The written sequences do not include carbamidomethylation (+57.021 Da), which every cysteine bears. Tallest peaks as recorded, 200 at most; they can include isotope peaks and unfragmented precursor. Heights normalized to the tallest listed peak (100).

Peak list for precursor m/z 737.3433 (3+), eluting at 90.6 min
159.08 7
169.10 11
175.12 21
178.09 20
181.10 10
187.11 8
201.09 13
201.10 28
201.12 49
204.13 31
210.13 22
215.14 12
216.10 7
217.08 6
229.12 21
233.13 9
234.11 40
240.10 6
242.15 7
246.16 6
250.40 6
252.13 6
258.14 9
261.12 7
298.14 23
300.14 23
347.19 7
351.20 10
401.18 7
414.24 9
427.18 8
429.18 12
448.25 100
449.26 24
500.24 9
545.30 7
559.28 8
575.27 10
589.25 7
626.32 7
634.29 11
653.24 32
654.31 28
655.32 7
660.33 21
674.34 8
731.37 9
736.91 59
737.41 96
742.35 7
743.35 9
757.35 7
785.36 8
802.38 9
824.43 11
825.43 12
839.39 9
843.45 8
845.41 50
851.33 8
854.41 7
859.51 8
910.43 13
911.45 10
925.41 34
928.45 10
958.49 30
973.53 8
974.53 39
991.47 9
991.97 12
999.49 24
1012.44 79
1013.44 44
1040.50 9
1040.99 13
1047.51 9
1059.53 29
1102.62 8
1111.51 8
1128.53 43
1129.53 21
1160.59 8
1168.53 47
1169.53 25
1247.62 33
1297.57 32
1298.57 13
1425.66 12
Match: MPAEENLKEGVSSTCEPFGK
Certainty: 99%
Calculated mass: 2209.0031 Da | Error: +2.2 ppm | Explained intensity: 39% | Backbone bonds with an ion: 12 of 19 | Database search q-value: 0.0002 | Species: Mus musculus | Neutral mass: 2209.008 Da | Order not shown by the fragments: M1-P2, E5-L7, S13-E16, G19-K20
Identified fragments:
y2-NH3+ 187.11
a2+ 201.10
y2+ 204.13
int. PAE 298.14
b3+ 300.14
y3+ 351.20
int. PAEE 427.18
b4+ 429.18
y4+ 448.25
y4+ isotope 449.26
y5-H2O+ 559.28
b12-H2O++ 634.29
int. PAEENL 654.31
int. PAEENL isotope 655.32
a7+ 757.35
b7+ 785.36
y8+ 925.41
y18++ 991.47
y18++ isotope 991.97
y9+ 1012.44
y9+ isotope 1013.44
y10+ 1111.51
y11+ 1168.53
y11+ isotope 1169.53
y12+ 1297.57
y12+ isotope 1298.57
y13+ 1425.66

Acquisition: The origin of the sample is Mus musculus. Recorded for this sample: material: whole brain lysate immunoprecipitate; treatment: control IgG IP; extract: gel plug in-gel tryptic digest. enzyme=trypsin. These spectra were measured on Q Exactive Plus.